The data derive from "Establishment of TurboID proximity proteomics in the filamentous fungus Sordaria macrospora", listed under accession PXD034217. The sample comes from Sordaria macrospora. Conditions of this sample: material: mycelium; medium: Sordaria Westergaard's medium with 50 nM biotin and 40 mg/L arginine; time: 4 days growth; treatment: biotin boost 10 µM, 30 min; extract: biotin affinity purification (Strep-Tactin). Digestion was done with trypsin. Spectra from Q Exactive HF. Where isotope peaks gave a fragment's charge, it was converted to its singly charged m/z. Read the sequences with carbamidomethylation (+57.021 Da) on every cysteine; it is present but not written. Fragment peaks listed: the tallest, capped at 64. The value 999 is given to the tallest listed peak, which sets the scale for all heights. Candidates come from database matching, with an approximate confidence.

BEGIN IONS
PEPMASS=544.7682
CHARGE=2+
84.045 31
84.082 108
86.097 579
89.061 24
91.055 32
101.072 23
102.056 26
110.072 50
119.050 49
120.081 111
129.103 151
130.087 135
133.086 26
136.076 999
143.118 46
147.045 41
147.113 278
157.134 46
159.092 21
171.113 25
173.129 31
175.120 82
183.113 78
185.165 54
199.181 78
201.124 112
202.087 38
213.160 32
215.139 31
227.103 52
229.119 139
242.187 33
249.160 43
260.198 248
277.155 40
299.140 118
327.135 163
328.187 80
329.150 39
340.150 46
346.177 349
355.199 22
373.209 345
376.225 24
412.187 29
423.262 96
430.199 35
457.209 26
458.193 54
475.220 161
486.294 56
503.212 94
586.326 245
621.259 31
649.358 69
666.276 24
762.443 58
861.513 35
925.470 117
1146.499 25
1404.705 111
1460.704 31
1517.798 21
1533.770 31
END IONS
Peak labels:
* 136.076 = Y immonium
* 86.097 = L/I immonium
* 346.177 = a3
* 147.113 = y1
* 260.198 = y2
* 586.326 = y4
* 327.135 = YY internal
* 475.220 = a4
* 129.103 = y1-H2O
* 130.087 = y1-NH3
* 299.140 = YY-CO internal
* 925.470 = y7
* 84.082 = K-NH3 immonium
* 423.262 = y3
* 503.212 = b4
* 340.150 = N[Ammonia-loss]LE internal
* 249.160 = YL-CO internal
* 277.155 = YL internal
* 242.187 = y2-H2O
* 84.045 = E-H2O immonium
* 102.056 = E immonium
* 666.276 = b5
Best match: YN[Ammonia-loss]LEYYLK, 70%; else anything else, 30%
Measured neutral mass: 1087.522 Da